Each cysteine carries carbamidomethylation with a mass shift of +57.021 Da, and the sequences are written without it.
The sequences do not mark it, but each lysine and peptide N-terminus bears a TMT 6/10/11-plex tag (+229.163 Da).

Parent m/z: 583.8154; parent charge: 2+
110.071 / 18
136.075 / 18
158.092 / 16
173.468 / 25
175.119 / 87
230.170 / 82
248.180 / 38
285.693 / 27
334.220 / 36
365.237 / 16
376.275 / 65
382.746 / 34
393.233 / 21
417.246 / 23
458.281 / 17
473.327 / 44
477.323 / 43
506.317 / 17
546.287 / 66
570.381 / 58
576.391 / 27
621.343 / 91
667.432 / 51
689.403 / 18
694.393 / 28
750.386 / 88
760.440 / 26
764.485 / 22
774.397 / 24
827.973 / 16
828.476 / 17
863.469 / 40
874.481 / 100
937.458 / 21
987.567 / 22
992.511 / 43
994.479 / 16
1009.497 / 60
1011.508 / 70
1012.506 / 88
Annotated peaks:
175.119 y1
417.246 y3
546.287 y4
774.397 y6
393.233 b1
506.317 b2
621.343 b3
750.386 b4
863.469 b5
992.511 b6
158.092 y1-NH3
365.237 a1
136.075 immonium Y
230.170 whole tag
Proposed peptides:
  YIDELER	0.99
Modifications: only the fixed ones
Molecular formula: C49[13C]4H84N11[15N]O17
Precursor error: -1.7 ppm
Share of listed intensity explained: 39%
Protein: Putative calcium-dependent phospholipid binding protein (CTHT_0008260, G0S004)
Location: 22-28
Observed mass: 1165.616 Da

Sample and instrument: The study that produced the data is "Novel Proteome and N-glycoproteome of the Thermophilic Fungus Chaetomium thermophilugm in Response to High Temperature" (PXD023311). The sample analysed here came from Thermochaetoides thermophila. The sample: strain: CGMCC 3.17990; material: mycelium; medium: CCM medium; time: 3 days growth; temperature: 30, 50 and 55 °C mixed in one TMT set; fraction: 1. The peptides come from proteins digested with trypsin. Measured on Q Exactive Plus (HCD).